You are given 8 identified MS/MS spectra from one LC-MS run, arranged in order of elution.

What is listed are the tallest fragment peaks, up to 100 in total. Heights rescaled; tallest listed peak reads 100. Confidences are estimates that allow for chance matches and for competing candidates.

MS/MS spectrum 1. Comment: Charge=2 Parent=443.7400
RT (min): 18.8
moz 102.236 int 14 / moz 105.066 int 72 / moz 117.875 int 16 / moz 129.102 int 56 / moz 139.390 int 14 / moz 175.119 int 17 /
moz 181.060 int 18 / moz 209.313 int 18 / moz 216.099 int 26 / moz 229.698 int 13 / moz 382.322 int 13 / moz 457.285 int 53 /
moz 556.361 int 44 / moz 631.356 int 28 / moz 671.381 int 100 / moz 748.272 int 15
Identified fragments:
* 457.29 = y4
* 556.36 = y5 +V
* 671.38 = y6 +D
* 216.10 = b2 +SQ
* 129.10 = y1-H2O
Matches: {"SQDVGRPK": "90%"}

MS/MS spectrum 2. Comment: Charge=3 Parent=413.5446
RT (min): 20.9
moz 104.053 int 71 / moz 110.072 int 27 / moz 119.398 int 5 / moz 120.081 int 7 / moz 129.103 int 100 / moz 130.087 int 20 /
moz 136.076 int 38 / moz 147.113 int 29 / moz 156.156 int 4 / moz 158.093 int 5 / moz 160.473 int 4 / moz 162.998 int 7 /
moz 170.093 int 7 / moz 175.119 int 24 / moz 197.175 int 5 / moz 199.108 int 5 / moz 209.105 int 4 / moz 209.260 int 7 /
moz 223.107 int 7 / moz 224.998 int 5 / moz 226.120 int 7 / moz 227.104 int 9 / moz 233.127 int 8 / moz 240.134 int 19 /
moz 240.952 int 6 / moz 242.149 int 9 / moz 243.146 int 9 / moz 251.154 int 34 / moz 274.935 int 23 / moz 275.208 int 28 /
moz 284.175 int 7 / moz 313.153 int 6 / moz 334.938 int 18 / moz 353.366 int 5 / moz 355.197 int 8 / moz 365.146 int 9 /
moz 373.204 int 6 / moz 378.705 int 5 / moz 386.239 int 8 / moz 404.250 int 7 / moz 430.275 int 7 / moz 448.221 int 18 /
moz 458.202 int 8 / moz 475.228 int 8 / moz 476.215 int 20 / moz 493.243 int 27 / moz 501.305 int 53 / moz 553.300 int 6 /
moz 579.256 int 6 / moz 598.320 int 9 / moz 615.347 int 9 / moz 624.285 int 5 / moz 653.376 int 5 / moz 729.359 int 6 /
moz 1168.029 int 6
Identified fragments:
* 147.11 = y1 +K
* 275.21 = y2 +K
* 404.25 = y3 +E
* 501.31 = y4 +P
* 251.15 = y4²⁺
* 615.35 = y5 +N
* 243.15 = b2 +KN
* 493.24 = b4 +SY
* 624.29 = b5 +M
* 129.10 = y1-H2O
* 130.09 = y1-NH3
* 386.24 = y3-H2O
* 242.15 = y4-H2O²⁺
* 598.32 = y5-NH3
* 729.36 = y6-NH3
* 226.12 = b2-NH3
* 313.15 = b3-NH3
* 475.23 = b4-H2O
* 476.22 = b4-NH3
* 199.11 = internal PE-CO
* 227.10 = internal PE
* 355.20 = internal PEK
* 365.15 = internal NSY
* 104.05 = M immonium
* 136.08 = Y immonium
Matches: {"KNSYMNPEKK": "99%"}

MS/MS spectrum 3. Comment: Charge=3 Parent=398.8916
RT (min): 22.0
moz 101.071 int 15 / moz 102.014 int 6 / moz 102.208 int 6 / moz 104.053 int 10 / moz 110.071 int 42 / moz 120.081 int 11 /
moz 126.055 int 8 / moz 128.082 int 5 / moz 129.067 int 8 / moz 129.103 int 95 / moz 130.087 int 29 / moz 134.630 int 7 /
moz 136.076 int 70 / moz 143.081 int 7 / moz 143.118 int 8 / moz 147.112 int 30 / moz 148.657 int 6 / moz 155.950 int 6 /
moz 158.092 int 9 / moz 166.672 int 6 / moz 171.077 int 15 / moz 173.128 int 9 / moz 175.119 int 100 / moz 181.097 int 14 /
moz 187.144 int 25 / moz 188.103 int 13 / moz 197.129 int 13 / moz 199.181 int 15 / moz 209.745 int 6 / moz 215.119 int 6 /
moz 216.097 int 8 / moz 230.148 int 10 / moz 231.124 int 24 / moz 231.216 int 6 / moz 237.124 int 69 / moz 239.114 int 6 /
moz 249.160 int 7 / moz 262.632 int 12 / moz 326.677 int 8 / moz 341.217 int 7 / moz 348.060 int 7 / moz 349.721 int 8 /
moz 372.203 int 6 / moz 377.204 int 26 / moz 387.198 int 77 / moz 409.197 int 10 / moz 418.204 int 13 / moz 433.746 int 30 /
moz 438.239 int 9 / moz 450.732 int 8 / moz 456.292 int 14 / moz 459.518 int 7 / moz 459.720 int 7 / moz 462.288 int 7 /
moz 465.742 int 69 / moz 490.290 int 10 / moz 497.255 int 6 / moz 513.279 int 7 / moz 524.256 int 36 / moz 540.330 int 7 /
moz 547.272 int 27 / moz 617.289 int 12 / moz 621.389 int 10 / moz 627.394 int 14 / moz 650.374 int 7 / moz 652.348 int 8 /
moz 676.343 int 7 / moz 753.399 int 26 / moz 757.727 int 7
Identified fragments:
* 175.12 = y1 +R
* 387.20 = y3 +PD
* 524.26 = y4 +H
* 262.63 = y4²⁺
* 652.35 = y5 +K
* 326.68 = y5²⁺
* 753.40 = y6 +T
* 377.20 = y6²⁺
* 433.75 = y7²⁺ +I
* 490.29 = y8²⁺ +L
* 216.10 = b2 +NT
* 158.09 = y1-NH3
* 188.10 = a2
* 110.07 = H immonium
Matches: {"NTLITKHPDR": "99%"}

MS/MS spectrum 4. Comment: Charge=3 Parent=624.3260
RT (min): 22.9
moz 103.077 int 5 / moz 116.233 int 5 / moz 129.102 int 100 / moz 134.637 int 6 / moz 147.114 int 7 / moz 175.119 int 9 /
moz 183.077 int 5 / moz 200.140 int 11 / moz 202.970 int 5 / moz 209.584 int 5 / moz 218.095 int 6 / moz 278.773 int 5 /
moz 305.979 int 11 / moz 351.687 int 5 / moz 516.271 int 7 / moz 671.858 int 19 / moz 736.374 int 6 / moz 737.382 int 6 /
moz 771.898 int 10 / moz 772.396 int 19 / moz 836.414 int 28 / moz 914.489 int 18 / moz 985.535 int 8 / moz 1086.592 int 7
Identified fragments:
* 147.11 = y1 +K
* 914.49 = y8
* 985.54 = y9 +A
* 1086.59 = y10 +T
* 671.86 = y14²⁺
* 736.37 = y15²⁺ +E
* 771.90 = y16²⁺ +A
* 836.41 = y17²⁺ +E
* 200.14 = b2 +AK
* 129.10 = y1-H2O
Matches: {"AKEAEGGAATAGPSREQLK": "90%"}

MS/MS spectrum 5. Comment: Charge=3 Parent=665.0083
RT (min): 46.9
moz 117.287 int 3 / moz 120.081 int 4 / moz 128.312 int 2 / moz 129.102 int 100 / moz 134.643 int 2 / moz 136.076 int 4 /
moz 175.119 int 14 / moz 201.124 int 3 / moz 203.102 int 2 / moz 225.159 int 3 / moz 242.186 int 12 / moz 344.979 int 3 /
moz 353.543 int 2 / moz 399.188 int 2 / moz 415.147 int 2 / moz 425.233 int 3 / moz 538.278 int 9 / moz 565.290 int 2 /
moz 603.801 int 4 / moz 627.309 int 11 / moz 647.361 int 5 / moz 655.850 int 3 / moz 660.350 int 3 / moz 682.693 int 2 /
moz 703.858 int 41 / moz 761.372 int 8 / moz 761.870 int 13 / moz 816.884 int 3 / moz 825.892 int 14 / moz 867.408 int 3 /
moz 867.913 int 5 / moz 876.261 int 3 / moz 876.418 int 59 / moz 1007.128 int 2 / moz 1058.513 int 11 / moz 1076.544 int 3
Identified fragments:
* 175.12 = y1 +R
* 425.23 = y6²⁺
* 538.28 = y8²⁺ +PE
* 603.80 = y9²⁺ +M
* 703.86 = y11²⁺ +SL
* 761.37 = y12²⁺ +D
* 825.89 = y13²⁺ +E
* 876.42 = y14²⁺ +T
* 627.31 = y15³⁺ +K
* 242.19 = b2 +LK
* 816.88 = y13-H2O²⁺
* 867.41 = y14-H2O²⁺
* 225.16 = b2-NH3
* 201.12 = internal SL
* 120.08 = F immonium
* 761.87 = y12²⁺ M+1
* 867.91 = y14-H2O²⁺ M+1
Matches: {"LKTEDSLMPEEEFLRR": "99%"}

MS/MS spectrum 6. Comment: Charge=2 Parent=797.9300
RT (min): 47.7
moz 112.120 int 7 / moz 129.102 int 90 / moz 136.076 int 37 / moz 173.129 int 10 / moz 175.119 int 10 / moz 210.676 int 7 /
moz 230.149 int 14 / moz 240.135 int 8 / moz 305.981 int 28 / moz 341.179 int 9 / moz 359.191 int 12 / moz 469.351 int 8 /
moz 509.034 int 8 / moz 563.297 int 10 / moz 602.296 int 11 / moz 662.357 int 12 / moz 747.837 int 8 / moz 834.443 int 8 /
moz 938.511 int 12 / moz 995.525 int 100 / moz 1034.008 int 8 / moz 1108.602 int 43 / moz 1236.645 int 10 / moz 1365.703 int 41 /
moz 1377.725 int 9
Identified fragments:
* 175.12 = y1 +R
* 563.30 = y5
* 662.36 = y6 +V
* 938.51 = y8 +YI
* 995.53 = y9 +G
* 1108.60 = y10 +L
* 1365.70 = y12 +EQ
* 230.15 = b2 +TK
* 359.19 = b3 +E
* 341.18 = b3-H2O
* 136.08 = Y immonium
Matches: {"TKEQLGYIVFSGPR": "99%"}

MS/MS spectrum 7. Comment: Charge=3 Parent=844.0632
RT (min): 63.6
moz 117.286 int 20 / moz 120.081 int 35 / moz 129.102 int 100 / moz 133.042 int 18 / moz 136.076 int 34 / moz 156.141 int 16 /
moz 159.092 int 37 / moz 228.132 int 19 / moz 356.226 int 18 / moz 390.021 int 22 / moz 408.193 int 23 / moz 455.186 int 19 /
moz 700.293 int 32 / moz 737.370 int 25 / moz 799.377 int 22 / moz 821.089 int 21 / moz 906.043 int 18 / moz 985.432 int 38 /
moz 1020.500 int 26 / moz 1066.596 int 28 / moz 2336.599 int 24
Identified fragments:
* 408.19 = y3 +TC(cam)K
* 700.29 = y5 +EY
* 799.38 = y6 +V
* 985.43 = y7 +W
* 356.23 = b3 +LKN
* 129.10 = y1-H2O
* 455.19 = internal NPQD
* 133.04 = C(cam) immonium
* 136.08 = Y immonium
* 159.09 = W immonium
Matches: {"LKNPQDYINC(cam)AEVWVEYTC(cam)K": "90%"}

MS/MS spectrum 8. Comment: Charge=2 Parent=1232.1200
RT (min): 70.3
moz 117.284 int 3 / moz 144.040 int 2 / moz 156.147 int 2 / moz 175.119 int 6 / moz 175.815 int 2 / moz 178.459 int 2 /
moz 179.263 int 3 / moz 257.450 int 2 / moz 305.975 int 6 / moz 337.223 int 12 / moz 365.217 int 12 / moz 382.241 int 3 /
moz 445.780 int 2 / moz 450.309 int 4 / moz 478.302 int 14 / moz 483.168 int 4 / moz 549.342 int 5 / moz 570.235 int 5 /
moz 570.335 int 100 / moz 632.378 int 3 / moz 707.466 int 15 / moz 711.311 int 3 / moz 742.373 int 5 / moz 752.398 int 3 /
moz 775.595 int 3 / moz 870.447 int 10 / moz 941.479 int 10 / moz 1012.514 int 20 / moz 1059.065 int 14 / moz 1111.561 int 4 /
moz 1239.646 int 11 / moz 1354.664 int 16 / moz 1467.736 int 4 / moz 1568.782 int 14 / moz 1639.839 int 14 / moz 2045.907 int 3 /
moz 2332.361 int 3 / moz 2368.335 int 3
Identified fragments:
* 175.12 = y1 +R
* 570.34 = y6
* 742.37 = y8 +GD
* 870.45 = y10 +GA
* 941.48 = y11 +A
* 1012.51 = y12 +A
* 1239.65 = y14 +QV
* 1354.66 = y15 +D
* 1467.74 = y16 +L
* 1568.78 = y17 +T
* 1639.84 = y18 +A
* 1059.07 = y23²⁺
* 711.31 = b7
* 483.17 = b5-H2O
* 365.22 = internal PGPL
* 478.30 = internal PGPLL
* 549.34 = internal PGPLLA
Matches: {"EGC(cam)PGPLLATLDQVAAGAGDPGVAAR": "99%"}

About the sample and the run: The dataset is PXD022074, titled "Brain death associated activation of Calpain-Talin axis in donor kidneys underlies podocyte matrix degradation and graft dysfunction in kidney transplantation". The sample was obtained from Homo sapiens. Conditions of this sample: run type: fraction series; material: kidney cortex biopsy, pooled; fraction: gel slice 07. Peptides were generated by digestion with trypsin. What were the spectra measured on? Q Exactive HF.